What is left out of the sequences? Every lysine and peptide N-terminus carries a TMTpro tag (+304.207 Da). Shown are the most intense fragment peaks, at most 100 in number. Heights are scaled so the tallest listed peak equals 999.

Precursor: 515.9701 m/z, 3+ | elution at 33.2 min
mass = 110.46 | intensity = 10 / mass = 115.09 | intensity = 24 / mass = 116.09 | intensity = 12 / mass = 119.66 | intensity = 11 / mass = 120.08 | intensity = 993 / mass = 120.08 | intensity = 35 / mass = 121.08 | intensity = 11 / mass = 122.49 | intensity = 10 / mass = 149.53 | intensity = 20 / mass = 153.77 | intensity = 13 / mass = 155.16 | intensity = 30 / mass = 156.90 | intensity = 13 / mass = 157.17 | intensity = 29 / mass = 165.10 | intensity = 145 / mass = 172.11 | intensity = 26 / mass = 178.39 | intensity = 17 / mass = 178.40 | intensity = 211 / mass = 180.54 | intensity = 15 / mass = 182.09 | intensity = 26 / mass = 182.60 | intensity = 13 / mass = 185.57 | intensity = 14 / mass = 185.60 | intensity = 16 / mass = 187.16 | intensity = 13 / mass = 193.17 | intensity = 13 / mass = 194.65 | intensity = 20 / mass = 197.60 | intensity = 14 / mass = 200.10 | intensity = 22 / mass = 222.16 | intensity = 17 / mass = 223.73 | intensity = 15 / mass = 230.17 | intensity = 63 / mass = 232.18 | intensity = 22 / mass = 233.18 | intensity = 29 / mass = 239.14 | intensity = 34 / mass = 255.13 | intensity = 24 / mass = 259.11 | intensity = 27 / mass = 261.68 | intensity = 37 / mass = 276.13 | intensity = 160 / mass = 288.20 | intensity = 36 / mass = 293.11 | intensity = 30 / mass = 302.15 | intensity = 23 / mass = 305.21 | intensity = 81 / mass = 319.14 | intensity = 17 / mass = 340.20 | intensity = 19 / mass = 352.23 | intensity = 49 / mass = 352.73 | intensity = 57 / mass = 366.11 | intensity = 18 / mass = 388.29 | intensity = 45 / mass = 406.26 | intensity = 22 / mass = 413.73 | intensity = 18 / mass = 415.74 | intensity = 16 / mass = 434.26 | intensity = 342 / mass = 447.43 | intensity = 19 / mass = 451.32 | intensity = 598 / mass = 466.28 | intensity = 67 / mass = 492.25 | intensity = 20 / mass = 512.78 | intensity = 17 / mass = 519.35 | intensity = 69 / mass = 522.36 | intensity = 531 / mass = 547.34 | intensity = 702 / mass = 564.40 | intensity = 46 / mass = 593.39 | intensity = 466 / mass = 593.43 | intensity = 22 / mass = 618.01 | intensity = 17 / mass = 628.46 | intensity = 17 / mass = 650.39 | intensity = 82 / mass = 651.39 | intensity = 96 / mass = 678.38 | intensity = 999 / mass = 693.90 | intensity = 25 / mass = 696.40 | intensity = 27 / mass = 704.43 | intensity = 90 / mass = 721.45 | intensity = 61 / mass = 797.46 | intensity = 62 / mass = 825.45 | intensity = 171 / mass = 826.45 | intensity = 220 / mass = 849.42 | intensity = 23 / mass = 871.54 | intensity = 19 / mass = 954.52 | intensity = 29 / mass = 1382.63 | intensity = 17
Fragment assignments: 120.08 imm F, 172.11 int. QA-CO, 200.10 int. QA, 261.68 y2++, 276.13 int. FQ, 305.21 cleaved tag, 406.26 a1, 434.26 b1, 451.32 y1, 519.35 a2, 522.36 y2, 547.34 b2, 593.39 y3, 650.39 a3, 678.38 b3, 704.43 y4-NH3, 721.45 y4, 797.46 a4, 825.45 b4
Best match: ELMFQAAK
Estimated confidence: firm, 99%
Modified residues: only the fixed ones | Monoisotopic mass: 1544.8882 Da | Backbone bonds with an ion: 7 of 7 | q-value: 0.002 | Protein's organism: Saccharomyces cerevisiae | Measured neutral mass: 1544.888 Da

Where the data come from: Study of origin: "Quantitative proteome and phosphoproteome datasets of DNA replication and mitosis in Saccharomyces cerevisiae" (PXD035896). The biological source of the sample is Saccharomyces cerevisiae. Experimental condition: strain: W303; material: cells; genotype: wild type; medium: YEPD (yeast extract, peptone, glucose); method: TMT isobaric labelling. Proteolysis was carried out with trypsin. The data were collected using HCD fragmentation.